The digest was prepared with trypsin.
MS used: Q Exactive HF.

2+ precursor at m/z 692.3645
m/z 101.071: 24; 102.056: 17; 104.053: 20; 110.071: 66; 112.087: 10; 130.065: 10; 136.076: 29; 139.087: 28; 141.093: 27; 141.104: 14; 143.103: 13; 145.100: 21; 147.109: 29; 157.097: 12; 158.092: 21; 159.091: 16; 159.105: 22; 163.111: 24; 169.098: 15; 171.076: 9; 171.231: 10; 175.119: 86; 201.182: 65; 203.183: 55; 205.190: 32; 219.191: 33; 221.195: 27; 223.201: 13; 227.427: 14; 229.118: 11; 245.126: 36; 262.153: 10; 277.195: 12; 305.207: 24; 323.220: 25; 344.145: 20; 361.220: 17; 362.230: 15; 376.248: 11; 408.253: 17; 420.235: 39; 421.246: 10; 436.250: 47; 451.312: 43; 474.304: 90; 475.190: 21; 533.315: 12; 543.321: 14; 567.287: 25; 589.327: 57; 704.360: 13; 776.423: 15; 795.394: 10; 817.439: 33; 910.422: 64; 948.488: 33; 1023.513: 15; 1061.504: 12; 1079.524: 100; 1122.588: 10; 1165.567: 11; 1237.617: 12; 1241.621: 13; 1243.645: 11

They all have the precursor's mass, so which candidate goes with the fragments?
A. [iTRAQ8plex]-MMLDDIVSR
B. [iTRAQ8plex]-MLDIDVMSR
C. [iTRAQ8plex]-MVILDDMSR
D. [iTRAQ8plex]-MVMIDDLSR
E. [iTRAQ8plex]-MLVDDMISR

A
b and y ion matches: 14 for A, 5 for B, 5 for C, 5 for D and 5 for E.

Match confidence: 99%
Labelled peaks:
| m/z | ion |
|---|---|
| 104.053 | immonium M |
| 112.087 | immonium R-NH3 |
| 158.092 | y1-NH3 |
| 175.119 | y1 |
| 245.126 | y2-NH3 |
| 262.153 | y2 |
| 344.145 | int(LDD) |
| 361.220 | y3 |
| 408.253 | a1 |
| 436.250 | b1 |
| 474.304 | y4 |
| 567.287 | b2 |
| 589.327 | y5 |
| 704.360 | y6 |
| 795.394 | b4 |
| 817.439 | y7 |
| 910.422 | b5 |
| 948.488 | y8 |
| 1023.513 | b6 |
| 1122.588 | b7 |